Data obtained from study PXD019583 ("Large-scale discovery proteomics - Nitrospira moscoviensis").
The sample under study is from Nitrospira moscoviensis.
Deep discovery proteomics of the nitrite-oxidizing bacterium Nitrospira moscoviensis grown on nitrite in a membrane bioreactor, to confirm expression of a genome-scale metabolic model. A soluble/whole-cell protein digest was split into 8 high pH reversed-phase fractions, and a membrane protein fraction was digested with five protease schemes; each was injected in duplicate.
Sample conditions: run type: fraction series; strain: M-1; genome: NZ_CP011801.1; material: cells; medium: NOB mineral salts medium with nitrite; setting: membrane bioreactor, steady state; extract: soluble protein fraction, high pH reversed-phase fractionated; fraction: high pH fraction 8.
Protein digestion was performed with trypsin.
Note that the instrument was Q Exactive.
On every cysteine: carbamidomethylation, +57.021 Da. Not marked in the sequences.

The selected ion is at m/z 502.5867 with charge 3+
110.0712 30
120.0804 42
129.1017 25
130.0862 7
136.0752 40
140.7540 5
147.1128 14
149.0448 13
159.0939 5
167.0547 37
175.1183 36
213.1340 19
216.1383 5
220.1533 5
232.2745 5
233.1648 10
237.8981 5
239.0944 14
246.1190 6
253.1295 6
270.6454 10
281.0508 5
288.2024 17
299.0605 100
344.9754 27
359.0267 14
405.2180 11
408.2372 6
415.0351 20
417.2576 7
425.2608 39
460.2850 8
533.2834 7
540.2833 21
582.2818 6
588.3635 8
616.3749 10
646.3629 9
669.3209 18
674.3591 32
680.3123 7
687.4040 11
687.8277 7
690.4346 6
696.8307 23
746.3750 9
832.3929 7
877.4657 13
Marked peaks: 175.1183 (y1), 288.2024 (y2), 425.2608 (y3), 213.1340 (y3²⁺), 540.2833 (y4), 270.6454 (y4²⁺), 669.3209 (y5), 832.3929 (y6), 696.8307 (y10²⁺), 417.2576 (b3), 674.3591 (b5), 408.2372 (y3-NH3), 687.8277 (y10-H2O²⁺), 233.1648 (a2), 646.3629 (a5), 110.0712 (imm(H)), 120.0804 (imm(F)), 136.0752 (imm(Y))
First choice: LFRQEYEDHIR, probability 99%
Mods: none
Elemental formula: C67H100N20O20
Calculated monoisotopic mass: 1504.7423 Da
Precursor mass error: -2.7 ppm
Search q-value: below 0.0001
Protein match: NADH-quinone oxidoreductase, subunit F (nuoF, A0A0K2GHL7)
Position in protein: 407-417
Organism: Nitrospira moscoviensis
Order taken from the database: F2-R3, Q4-E5